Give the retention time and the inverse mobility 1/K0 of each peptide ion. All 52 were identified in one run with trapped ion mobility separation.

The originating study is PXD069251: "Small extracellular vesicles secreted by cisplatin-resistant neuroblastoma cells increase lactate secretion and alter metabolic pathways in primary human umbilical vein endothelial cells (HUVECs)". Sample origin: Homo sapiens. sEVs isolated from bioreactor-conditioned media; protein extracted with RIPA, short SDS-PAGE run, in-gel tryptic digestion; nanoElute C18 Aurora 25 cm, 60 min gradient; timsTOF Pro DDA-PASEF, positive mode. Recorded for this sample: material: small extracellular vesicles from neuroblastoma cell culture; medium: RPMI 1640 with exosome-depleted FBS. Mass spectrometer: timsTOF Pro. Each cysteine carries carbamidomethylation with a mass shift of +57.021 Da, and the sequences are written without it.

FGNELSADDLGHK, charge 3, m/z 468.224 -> 1/K0 0.772, RT 21.0 min
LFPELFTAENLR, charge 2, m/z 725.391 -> 1/K0 0.999, RT 47.5 min
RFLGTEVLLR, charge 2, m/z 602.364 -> 1/K0 0.924, RT 30.8 min
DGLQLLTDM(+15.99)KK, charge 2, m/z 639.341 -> 1/K0 0.956, RT 25.0 min
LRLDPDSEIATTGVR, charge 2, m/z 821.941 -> 1/K0 1.101, RT 28.1 min
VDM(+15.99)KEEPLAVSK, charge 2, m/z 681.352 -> 1/K0 0.973, RT 13.9 min
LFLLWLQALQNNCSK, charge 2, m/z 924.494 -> 1/K0 1.112, RT 58.0 min
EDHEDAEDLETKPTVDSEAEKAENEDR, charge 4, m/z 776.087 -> 1/K0 0.981, RT 19.0 min
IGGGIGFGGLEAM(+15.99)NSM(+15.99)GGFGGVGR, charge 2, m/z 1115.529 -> 1/K0 1.184, RT 39.7 min
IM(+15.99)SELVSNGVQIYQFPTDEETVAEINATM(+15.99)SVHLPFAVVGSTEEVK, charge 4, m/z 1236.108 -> 1/K0 1.244, RT 55.6 min
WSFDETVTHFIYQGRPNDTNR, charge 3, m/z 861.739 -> 1/K0 0.998, RT 42.0 min
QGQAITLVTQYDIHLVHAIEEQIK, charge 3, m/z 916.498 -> 1/K0 1.084, RT 55.7 min
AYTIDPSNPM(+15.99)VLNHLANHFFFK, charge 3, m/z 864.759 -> 1/K0 0.974, RT 45.2 min
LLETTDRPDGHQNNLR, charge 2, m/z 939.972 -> 1/K0 1.119, RT 13.5 min
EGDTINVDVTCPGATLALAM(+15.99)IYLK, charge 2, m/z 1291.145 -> 1/K0 1.297, RT 55.9 min
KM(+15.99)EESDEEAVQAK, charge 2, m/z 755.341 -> 1/K0 1.006, RT 9.3 min
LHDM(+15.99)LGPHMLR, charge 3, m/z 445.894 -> 1/K0 0.801, RT 17.5 min
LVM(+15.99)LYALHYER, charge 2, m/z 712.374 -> 1/K0 1.034, RT 30.1 min
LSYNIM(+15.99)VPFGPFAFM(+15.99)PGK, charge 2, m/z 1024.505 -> 1/K0 1.152, RT 54.4 min
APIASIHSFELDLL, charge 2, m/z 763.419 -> 1/K0 1.031, RT 52.9 min
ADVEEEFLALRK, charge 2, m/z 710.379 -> 1/K0 1.013, RT 33.6 min
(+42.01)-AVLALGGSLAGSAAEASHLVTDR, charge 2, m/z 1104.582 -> 1/K0 1.391, RT 47.5 min
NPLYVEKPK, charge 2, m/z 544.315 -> 1/K0 0.898, RT 13.1 min
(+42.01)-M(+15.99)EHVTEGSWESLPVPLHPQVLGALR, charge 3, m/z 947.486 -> 1/K0 1.036, RT 48.5 min
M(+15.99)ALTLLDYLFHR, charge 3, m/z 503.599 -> 1/K0 0.801, RT 53.9 min
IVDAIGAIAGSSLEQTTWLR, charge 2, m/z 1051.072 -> 1/K0 1.319, RT 51.8 min
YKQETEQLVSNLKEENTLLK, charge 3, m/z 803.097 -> 1/K0 0.996, RT 31.2 min
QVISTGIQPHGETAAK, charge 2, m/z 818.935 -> 1/K0 1.083, RT 15.3 min
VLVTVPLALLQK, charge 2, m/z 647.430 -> 1/K0 1.014, RT 49.4 min
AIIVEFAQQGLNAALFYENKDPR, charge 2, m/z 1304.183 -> 1/K0 1.396, RT 51.5 min
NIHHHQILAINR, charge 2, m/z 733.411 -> 1/K0 1.010, RT 10.7 min
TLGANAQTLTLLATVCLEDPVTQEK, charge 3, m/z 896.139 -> 1/K0 1.108, RT 54.0 min
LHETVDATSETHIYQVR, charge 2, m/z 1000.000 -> 1/K0 1.187, RT 20.7 min
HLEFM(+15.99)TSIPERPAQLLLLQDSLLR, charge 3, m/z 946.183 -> 1/K0 1.022, RT 49.8 min
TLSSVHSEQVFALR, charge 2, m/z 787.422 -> 1/K0 1.050, RT 27.2 min
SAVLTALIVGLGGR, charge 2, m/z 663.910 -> 1/K0 1.015, RT 51.3 min
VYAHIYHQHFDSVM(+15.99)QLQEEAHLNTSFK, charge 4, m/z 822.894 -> 1/K0 1.043, RT 31.1 min
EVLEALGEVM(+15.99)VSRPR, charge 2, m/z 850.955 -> 1/K0 1.131, RT 31.3 min
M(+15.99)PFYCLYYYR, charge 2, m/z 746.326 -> 1/K0 1.025, RT 38.5 min
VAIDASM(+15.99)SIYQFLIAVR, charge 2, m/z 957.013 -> 1/K0 1.104, RT 57.8 min
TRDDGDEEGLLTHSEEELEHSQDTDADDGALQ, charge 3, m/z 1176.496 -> 1/K0 1.056, RT 34.3 min
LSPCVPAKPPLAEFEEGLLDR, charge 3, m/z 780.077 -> 1/K0 0.937, RT 46.8 min
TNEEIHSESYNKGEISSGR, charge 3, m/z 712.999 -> 1/K0 0.897, RT 11.8 min
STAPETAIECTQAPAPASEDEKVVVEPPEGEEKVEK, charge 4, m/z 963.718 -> 1/K0 1.110, RT 28.3 min
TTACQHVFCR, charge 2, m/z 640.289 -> 1/K0 0.928, RT 11.3 min
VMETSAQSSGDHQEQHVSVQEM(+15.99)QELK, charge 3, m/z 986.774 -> 1/K0 1.075, RT 15.8 min
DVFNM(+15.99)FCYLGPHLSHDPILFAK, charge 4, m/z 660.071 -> 1/K0 0.896, RT 48.5 min
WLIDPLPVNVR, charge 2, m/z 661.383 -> 1/K0 0.935, RT 48.5 min
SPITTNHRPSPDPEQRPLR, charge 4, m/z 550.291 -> 1/K0 0.871, RT 12.6 min
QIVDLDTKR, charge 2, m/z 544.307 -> 1/K0 0.873, RT 27.4 min
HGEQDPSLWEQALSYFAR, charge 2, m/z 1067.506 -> 1/K0 1.173, RT 54.0 min
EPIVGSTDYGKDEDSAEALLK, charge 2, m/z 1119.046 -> 1/K0 1.221, RT 30.3 min